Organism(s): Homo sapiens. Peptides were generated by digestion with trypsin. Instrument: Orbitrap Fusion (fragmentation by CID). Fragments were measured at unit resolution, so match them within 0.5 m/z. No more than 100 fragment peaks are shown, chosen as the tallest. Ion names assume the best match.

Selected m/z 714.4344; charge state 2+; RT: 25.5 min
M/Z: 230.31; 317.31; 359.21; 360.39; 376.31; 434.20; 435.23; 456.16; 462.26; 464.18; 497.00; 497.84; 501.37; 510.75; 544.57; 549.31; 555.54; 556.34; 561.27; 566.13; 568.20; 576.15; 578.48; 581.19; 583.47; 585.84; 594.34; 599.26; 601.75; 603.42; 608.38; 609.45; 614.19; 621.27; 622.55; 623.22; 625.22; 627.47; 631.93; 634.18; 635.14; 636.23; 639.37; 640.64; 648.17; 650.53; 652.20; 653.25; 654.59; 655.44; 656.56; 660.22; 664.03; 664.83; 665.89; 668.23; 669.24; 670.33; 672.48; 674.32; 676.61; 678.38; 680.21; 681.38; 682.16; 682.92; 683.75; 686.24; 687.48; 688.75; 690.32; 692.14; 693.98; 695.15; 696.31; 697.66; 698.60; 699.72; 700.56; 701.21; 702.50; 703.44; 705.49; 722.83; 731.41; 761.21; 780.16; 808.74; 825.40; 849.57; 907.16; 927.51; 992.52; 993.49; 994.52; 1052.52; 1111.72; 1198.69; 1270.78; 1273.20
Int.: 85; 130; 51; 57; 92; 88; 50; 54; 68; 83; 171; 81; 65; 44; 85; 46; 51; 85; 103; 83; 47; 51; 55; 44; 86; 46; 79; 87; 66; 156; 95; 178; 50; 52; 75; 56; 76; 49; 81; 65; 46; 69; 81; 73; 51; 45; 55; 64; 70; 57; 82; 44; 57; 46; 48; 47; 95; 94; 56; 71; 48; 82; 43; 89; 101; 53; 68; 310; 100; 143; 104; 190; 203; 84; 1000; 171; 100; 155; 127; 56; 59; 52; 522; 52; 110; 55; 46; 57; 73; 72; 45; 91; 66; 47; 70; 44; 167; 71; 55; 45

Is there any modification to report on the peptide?
Yes, modified as follows: a TMT 6/10/11-plex tag on the N-terminus, acetylation on K8 and a TMT 6/10/11-plex tag on K9.

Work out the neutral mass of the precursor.
1426.854 Da, from (m/z − 1.00728) × 2.

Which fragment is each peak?
y1 +K(+229.16) 376.31
y3 +GK(+42.01) 603.42
y4 +Q 731.41
y6 +PV 927.51
y8 +PS 1111.72
y8^2 556.34
b1 +(+229.16)-S 317.31
b3 +PS 501.37
b5 +PV 697.66
b6 +Q 825.40
b8 +GK(+42.01) 1052.52
y1-NH3 359.21
parent-H2O^2 705.49
b5+i 698.60

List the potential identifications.
(+229.16)-SPSPVQGK(+42.01)K(+229.16)
ID confidence: 0.95

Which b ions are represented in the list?
b1, b3, b5, b6 and b8.

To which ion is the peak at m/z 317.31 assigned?
Peak at m/z 317.31, assigned b1: the first residue (S), charge 1+.